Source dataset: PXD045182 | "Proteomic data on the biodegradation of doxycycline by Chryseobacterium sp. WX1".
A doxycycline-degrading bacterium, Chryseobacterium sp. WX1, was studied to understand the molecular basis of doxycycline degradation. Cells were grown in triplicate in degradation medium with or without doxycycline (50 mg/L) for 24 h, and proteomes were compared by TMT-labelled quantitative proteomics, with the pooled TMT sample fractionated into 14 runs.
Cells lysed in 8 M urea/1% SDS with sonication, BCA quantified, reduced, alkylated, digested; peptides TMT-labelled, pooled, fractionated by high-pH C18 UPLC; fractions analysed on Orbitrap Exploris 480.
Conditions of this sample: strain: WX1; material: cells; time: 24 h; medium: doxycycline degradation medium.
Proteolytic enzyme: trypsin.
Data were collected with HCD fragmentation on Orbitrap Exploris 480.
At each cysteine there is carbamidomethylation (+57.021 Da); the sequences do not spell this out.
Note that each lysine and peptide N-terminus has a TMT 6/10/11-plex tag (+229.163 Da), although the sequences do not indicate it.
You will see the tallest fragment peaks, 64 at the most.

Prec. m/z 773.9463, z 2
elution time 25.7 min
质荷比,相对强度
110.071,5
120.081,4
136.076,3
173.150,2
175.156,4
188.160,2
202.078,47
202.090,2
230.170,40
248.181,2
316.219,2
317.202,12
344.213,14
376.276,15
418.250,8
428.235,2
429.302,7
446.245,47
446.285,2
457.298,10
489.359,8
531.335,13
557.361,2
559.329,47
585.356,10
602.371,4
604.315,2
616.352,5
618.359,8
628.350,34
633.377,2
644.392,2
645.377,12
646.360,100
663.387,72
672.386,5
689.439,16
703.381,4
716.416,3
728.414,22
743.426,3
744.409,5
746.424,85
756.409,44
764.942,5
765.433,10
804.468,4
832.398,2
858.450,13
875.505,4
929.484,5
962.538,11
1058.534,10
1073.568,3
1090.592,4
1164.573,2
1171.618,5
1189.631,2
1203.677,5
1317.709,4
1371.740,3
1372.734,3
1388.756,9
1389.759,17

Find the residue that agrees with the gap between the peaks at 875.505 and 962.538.
The spacing of 87.033 matches serine (S), whose residue mass is 87.032.

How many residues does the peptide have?
10 residues long.

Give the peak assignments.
{"230.170": "whole tag", "316.219": "a1", "344.213": "b1", "376.276": "y1", "429.302": "a2", "457.298": "b2", "489.359": "y2", "557.361": "a3", "585.356": "b3", "644.392": "a4", "672.386": "b4", "689.439": "y4", "743.426": "b5", "764.942": "p-H2O++", "765.433": "p-NH3++", "804.468": "y5", "858.450": "b6", "875.505": "y6", "929.484": "b7", "962.538": "y7", "1058.534": "b8", "1073.568": "y8-NH3", "1090.592": "y8", "1171.618": "b9", "1203.677": "y9"}

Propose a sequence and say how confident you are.
NLQSADAELK (0.99)

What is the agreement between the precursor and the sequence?
The theoretical value, m/z 773.9457, yields a relative error of +0.8 ppm.

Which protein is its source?
Efflux RND transporter periplasmic adaptor subunit (EU348_12645, A0A411DNW3, Chryseobacterium indologenes), residues 161 to 170.